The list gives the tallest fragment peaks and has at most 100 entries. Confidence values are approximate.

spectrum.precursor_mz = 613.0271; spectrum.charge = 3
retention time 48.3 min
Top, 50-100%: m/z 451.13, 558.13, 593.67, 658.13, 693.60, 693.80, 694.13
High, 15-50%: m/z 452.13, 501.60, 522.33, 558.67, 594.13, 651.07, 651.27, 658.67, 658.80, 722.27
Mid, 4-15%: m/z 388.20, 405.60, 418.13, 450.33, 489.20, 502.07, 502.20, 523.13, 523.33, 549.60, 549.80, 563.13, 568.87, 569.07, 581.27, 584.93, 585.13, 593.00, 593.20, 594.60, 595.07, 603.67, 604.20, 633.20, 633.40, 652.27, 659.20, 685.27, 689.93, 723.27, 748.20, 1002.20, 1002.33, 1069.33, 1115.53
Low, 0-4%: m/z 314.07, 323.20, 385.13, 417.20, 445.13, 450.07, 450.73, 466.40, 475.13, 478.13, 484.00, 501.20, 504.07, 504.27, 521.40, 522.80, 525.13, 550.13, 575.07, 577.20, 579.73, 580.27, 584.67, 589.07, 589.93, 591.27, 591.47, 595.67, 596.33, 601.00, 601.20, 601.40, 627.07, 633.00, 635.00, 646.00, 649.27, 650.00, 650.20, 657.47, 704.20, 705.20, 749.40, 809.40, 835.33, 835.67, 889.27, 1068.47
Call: [TMTpro]-PSQSANLLAEAK[TMTpro] (99%)
Modifications: a TMTpro tag on the N-terminus and a TMTpro tag on K12
Elemental formula: C68[13C]14H139N17[15N]4O25
Monoisotopic mass: 1836.0602 Da
Precursor mass error: -0.4 ppm
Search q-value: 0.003
Organism: Staphylococcus aureus
Peptide ends: one end was not made by the enzyme
Peaks accounted for: [(388.20, "b5(2+)"), (451.13, "y1"), (452.13, "y1 iso1"), (489.20, "b2"), (501.60, "b7(2+)"), (522.33, "y2"), (558.13, "b8(2+)"), (593.67, "b9(2+)"), (633.20, "y3-18"), (651.27, "y3"), (652.27, "y3 iso1"), (658.13, "b10(2+)"), (693.80, "b11(2+)"), (704.20, "b4"), (722.27, "y4"), (723.27, "y4 iso1"), (835.33, "y5"), (889.27, "b6"), (1002.33, "b7"), (1115.53, "b8")]

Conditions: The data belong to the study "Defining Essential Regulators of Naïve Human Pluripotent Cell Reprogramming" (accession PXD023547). The specimen is from Homo sapiens. Sample conditions: material: pluripotent stem cell chromatin; extract: anti-PCGF3+5 chromatin immunoprecipitation (RIME). The digest was prepared with trypsin. Acquisition: CID on Orbitrap Fusion Lumos. Expect fragment mass errors of up to 0.5 m/z.